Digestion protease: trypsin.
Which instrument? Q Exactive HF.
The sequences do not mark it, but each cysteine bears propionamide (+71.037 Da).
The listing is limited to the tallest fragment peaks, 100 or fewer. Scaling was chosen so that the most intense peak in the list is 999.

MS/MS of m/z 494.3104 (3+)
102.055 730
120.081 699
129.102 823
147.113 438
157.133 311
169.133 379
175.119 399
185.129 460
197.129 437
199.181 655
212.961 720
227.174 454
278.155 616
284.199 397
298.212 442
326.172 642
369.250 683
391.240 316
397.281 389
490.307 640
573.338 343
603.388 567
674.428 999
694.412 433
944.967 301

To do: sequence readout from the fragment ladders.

The precursor m/z of 494.3104 at charge 3+ translates to a neutral mass of 1479.909 Da.

y-ion ladder, read starting at the C-terminus, from H2O plus a proton (19.018):
y1 147.113: +128.095 = K
y2 278.155: +131.042 = M
y3 391.240: +113.085 = L/I
y4 490.307: +99.067 = V
y5 603.388: +113.081 = L/I
y6 674.428: +71.040 = A
Step from the final y ion to the whole peptide (MH+): 806.49 = a stretch that the mass alone does not identify

b ions in order from the N-terminus, measured from a proton (1.007):
b2 227.174: +226.167 = a gap consistent with L/I + L/I
b3 298.212: +71.038 = A
b4 369.250: +71.038 = A
b 694.412: +325.162 = a stretch that the mass alone does not identify

Across the two ladders, b 694.412 to the complement of y 674.428: 113.08 = L/I

Sequence with mass gaps: [gap 226.167]AA[gap 325.162]LALVLMK. L is written for L/I.

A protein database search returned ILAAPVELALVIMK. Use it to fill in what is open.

Gap 226.167 -> IL (226.168)
Gap 325.162 -> PVE (325.164)
Peptide mass: 1479.910 Da (calculated).

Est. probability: 99%
Identified fragments:
102.055 → Imm-E
129.102 → y1-H2O
147.113 → y1
157.133 → int. LA-CO
169.133 → int. PV-CO
185.129 → int. LA
197.129 → int. PV
199.181 → a2
227.174 → b2
278.155 → y2
284.199 → int. ALV
298.212 → b3
326.172 → int. PVE
369.250 → b4
391.240 → y3
397.281 → int. LALV
490.307 → y4
603.388 → y5
674.428 → y6
694.412 → b7